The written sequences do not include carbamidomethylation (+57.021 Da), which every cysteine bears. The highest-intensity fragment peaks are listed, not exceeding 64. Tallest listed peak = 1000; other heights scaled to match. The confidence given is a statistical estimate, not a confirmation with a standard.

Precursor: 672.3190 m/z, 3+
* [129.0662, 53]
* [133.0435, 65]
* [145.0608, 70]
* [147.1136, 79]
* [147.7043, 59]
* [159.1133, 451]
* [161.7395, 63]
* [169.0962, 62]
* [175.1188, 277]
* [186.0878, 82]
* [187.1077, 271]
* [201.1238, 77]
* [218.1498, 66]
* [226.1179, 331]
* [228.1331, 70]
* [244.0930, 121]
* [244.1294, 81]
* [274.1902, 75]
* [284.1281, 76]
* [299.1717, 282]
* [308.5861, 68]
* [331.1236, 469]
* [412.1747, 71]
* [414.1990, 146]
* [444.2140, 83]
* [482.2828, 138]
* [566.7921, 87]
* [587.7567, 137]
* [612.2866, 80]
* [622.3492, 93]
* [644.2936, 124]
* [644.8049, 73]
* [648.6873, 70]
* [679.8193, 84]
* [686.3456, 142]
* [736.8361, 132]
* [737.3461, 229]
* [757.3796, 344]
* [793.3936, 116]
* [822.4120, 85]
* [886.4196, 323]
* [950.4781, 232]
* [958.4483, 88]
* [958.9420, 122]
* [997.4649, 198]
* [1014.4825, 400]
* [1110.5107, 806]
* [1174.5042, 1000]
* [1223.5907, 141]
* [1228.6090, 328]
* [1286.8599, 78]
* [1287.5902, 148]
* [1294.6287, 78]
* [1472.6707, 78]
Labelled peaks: 175.1188 = y1+; 274.1902 = y2+; 482.2828 = y4+; 686.3456 = y6+; 757.3796 = y7+; 886.4196 = y8+; 1014.4825 = y9+; 1174.5042 = y10+; 587.7567 = y10++; 1287.5902 = y11+; 644.2936 = y11++; 679.8193 = y12++; 1472.6707 = y13+; 736.8361 = y13++; 793.3936 = y14++; 958.4483 = y18++; 187.1077 = b2+; 244.1294 = b3+; 612.2866 = y5-NH3+; 950.4781 = y9-CH4SO+; 997.4649 = y9-NH3+; 1110.5107 = y10-CH4SO+; 1223.5907 = y11-CH4SO+; 1294.6287 = y12-CH4SO+; 169.0962 = b2-H2O+; 226.1179 = b3-H2O+; 412.1747 = b5-H2O+; 159.1133 = a2+; 129.0662 = int GA; 145.0608 = int SG; 186.0878 = int NA; 228.1331 = int IN; 244.0930 = int GAD; 299.1717 = int INA; 331.1236 = int SGAD; 414.1990 = int ADIN; 133.0435 = imm C(cam); 958.9420 = y18++ 13C
Hits:
* VSGADINAICQEAGM[Oxidation]HAVR - 99%
Modified residues: oxidation on M15 | Chemical formula: C81H135N27O29S2 | Precursor error: -0.4 ppm | Matched intensity: 83% | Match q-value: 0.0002

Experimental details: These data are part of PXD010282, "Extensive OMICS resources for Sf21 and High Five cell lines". Species in the dataset: Spodoptera frugiperda and Trichoplusia ni. The sample: strain: High Five; material: cells; extract: tryptic peptides, high pH reversed-phase prefractionated; method: MaxQuant Andromeda peak list, HCD FTMS. The digesting enzyme was trypsin. These are deconvoluted peaks, so an ion of higher charge, the precursor included, can appear at its 1+ m/z.